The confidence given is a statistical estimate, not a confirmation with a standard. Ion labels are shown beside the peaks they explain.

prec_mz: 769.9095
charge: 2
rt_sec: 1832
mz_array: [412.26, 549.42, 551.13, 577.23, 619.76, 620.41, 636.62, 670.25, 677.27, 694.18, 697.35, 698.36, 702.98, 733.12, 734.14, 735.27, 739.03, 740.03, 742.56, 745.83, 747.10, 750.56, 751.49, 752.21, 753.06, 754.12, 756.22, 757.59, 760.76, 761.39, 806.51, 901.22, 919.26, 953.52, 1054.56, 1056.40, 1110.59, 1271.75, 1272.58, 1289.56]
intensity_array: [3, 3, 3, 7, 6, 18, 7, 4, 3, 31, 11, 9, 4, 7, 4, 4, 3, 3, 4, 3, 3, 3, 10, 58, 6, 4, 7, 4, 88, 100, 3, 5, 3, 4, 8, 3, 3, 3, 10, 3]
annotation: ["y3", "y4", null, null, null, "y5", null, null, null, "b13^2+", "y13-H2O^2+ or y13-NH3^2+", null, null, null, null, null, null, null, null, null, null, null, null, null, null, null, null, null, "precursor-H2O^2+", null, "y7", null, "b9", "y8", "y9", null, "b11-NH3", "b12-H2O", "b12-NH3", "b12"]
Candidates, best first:
* QAGEVTFADAHR(+6.02)PK(+6.02)	0.99
Error: +0.3 ppm
Intensity explained: 41%
Backbone bonds with an ion: 8 of 13
Protein match: Serine/arginine-rich splicing factor 5 (Srsf5, O35326)
Residues: 130-143
Taxon: Mus musculus
Neutral mass: 1537.804 Da

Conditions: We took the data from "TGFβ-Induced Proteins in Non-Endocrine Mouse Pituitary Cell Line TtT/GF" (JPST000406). The biological material was derived from Mus musculus. TtT/GF cells SILAC-labelled (light Arg/Lys vs 13C6 Arg/Lys); vehicle (light) mixed with TGFβ or SB431542 (heavy) samples; proteins fractionated into about 24 fractions; LC-MS/MS on LTQ Orbitrap. Sample conditions: strain: TtT/GF; material: cultured cells; silac mix: vehicle (light) and TGFβ (heavy); fraction: fraction 15. Digestion enzyme: trypsin. Instrument of acquisition: LTQ Orbitrap. Expect fragment mass errors of up to 0.5 m/z.